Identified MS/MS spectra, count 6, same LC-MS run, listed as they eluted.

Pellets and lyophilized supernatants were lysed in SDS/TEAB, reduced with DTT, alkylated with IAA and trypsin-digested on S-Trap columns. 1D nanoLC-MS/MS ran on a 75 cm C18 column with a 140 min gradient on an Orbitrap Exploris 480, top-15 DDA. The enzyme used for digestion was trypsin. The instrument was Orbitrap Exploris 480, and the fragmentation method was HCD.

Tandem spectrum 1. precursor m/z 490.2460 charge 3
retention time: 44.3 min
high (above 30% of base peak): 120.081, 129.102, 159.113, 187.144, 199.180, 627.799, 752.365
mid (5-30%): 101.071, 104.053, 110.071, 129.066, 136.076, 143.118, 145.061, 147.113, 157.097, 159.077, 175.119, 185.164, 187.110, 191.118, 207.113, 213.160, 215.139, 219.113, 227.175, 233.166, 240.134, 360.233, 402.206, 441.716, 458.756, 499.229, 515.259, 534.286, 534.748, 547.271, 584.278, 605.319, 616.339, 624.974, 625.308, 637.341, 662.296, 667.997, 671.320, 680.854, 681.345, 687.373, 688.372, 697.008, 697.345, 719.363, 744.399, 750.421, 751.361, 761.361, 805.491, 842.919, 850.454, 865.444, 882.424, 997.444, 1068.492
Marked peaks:
147.11	y(1)
534.29	y(4)
605.32	y(5)
719.36	y(6)
882.42	y(7)
441.72	y(7) 2+
997.44	y(8)
499.23	y(8) 2+
1068.49	y(9)
534.75	y(9) 2+
584.28	y(10) 2+
627.80	y(11) 2+
215.14	b(2)
129.10	y(1)-H2O
187.14	a(2)
136.08	immonium Y
Proposed sequence: TISVADYNAAC(+57.02)RK (firm, 99%)
Share of listed intensity explained: 36%; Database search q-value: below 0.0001

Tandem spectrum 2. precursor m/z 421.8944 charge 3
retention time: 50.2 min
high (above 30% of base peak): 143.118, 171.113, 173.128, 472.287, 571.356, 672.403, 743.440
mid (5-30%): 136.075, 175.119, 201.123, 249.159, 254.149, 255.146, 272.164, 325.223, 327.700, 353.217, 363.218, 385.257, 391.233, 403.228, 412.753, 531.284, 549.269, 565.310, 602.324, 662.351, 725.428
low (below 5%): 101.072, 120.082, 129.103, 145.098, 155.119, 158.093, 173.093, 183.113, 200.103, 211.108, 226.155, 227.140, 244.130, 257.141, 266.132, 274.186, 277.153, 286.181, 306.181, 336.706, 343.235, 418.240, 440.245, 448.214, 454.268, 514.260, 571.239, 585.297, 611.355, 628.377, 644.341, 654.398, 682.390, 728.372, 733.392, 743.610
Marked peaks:
175.12	y(1)
274.19	y(2)
403.23	y(3)
531.28	y(4)
602.32	y(5)
244.13	b(2)
448.21	b(4)
549.27	b(5)
662.35	b(6)
733.39	b(7)
158.09	y(1)-NH3
514.26	y(4)-NH3
257.14	y(4)-H2O 2+
585.30	y(5)-NH3
266.13	b(5)-H2O 2+
644.34	b(6)-H2O
101.07	immonium Q
120.08	immonium F
Proposed sequence: KDGFTLAQEVR (good, 90%)
Share of listed intensity explained: 12%; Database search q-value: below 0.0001
Probably co-isolated: VATVSLPR [z=2] - b(2) 171.11, y(3) 385.26, y(4) 472.29, y(5) 571.36, y(6) 672.40, y(7) 743.44

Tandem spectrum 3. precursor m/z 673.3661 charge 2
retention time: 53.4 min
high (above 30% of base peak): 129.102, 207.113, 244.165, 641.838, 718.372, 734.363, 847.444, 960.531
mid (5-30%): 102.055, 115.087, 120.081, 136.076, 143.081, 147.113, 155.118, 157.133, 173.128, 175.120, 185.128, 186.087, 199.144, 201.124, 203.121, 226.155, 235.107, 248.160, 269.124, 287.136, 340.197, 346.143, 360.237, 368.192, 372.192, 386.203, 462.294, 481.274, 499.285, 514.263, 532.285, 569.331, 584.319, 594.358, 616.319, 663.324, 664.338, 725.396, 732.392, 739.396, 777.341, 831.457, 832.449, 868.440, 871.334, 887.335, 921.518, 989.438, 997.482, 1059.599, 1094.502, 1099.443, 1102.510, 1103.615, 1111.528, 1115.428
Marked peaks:
147.11	y(1)
360.24	y(3)
532.29	y(5)
663.32	y(6)
734.36	y(7)
847.44	y(8)
960.53	y(9)
1059.60	y(10)
186.09	b(3)
287.14	b(4)
386.20	b(5)
499.29	b(6)
129.10	y(1)-H2O
269.12	b(4)-H2O
368.19	b(5)-H2O
481.27	b(6)-H2O
594.36	b(7)-H2O
Proposed sequence: GGATVILAMGDGRK (firm, 99%)
Share of listed intensity explained: 38%; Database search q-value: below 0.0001
Probably co-isolated: SFNEENYTLTK [z=2] - b(2) 235.11, y(2) 248.16, y(4) 462.29, y(6) 739.40, y(7) 868.44, y(8) 997.48, y(9) 1111.53

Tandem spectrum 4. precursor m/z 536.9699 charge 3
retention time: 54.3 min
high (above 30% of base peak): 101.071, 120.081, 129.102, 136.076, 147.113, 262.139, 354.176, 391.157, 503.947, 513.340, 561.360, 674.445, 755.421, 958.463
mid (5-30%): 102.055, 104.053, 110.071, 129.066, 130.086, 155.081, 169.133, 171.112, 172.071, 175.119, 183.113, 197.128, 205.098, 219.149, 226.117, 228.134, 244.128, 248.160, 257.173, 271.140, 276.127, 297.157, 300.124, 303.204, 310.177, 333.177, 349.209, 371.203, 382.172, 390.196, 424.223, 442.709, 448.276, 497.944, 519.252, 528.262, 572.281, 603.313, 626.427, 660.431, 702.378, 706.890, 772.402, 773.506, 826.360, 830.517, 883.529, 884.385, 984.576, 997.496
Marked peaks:
147.11	y(1)
303.20	y(3)
513.34	y(5)
257.17	y(5) 2+
626.43	y(6)
883.53	y(9)
984.58	y(10)
706.89	y(14) 2+
755.42	y(15) 2+
503.95	y(15) 3+
197.13	b(2)
129.10	y(1)-H2O
130.09	y(1)-NH3
169.13	a(2)
101.07	immonium Q
102.06	immonium E
Proposed sequence: VPGDKQTGAEIPLGVK (firm, 99%)
Share of listed intensity explained: 36%; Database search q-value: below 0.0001

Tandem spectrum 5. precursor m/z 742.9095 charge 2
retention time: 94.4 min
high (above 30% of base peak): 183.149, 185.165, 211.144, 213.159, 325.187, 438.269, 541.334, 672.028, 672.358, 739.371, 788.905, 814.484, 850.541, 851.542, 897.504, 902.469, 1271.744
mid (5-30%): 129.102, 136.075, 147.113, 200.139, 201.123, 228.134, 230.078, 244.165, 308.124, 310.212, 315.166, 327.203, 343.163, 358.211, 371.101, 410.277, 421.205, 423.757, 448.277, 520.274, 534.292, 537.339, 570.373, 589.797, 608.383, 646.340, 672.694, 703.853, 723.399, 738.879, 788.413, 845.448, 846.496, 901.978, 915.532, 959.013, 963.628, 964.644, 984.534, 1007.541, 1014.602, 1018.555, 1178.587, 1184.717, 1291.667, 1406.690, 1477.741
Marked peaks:
147.11	y(1)
814.48	y(7)
915.53	y(8)
1014.60	y(9)
230.08	b(3)
343.16	b(4)
129.10	y(1)-H2O
315.17	a(4)
Proposed sequence: DGGLQVTPFPVNIK (good, 90%)
Share of listed intensity explained: 11%; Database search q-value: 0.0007

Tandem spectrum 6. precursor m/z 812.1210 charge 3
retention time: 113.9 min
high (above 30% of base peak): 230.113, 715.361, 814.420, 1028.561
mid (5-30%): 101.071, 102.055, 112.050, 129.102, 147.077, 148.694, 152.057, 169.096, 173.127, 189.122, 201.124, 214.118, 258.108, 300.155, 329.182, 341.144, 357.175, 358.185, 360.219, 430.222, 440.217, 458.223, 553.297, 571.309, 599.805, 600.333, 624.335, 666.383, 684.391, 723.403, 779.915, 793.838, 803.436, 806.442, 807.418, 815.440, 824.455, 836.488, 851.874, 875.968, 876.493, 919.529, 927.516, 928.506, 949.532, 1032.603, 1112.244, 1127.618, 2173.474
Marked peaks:
360.22	y(4)
715.36	y(7)
358.19	y(7) 2+
814.42	y(8)
927.52	y(9)
1028.56	y(10)
1127.62	y(11)
875.97	y(17) 2+
258.11	b(3)
458.22	b(5)
571.31	b(6)
684.39	b(7)
129.10	y(1)-H2O
341.14	b(4)-H2O
440.22	b(5)-H2O
553.30	b(6)-H2O
666.38	b(7)-H2O
1032.60	b(11)-H2O
101.07	a(2)
230.11	a(3)
806.44	precursor-NH3 3+
169.10	int. PA
173.13	int. TV-CO
201.12	int. TV
214.12	int. GGV
357.18	int. VQE
624.34	int. PAVVQE
102.06	immonium E
Proposed sequence: AGETVLLPAVVQEVTIVPEEGGVK (good, 90%)
Share of listed intensity explained: 71%; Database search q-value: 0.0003